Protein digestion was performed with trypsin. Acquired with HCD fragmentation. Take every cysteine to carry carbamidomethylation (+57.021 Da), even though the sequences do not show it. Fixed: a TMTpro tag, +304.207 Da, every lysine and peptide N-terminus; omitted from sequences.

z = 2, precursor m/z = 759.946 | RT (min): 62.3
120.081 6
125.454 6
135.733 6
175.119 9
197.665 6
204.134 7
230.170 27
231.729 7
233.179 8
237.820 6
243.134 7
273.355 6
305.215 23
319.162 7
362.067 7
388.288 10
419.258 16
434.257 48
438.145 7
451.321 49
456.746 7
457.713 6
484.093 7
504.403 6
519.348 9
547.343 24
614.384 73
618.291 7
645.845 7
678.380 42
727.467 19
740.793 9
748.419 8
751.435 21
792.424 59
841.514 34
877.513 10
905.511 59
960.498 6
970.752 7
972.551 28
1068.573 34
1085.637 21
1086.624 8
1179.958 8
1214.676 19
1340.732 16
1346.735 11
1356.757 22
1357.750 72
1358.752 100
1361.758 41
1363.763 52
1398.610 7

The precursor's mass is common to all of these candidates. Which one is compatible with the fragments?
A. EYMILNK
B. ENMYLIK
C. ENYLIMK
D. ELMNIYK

D. Number of matched b and y ions: 4 for A, 4 for B, 4 for C and 12 for D.

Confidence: almost certain
Assignments: {"intact tag": 305.215, "b1": 434.257, "y1": 451.321, "a2": 519.348, "b2": 547.343, "y2": 614.384, "b3": 678.380, "y3": 727.467, "precursor-17^2": 751.435, "b4": 792.424, "y4": 841.514, "a5": 877.513, "b5": 905.511, "y5": 972.551, "b6": 1068.573, "y6": 1085.637}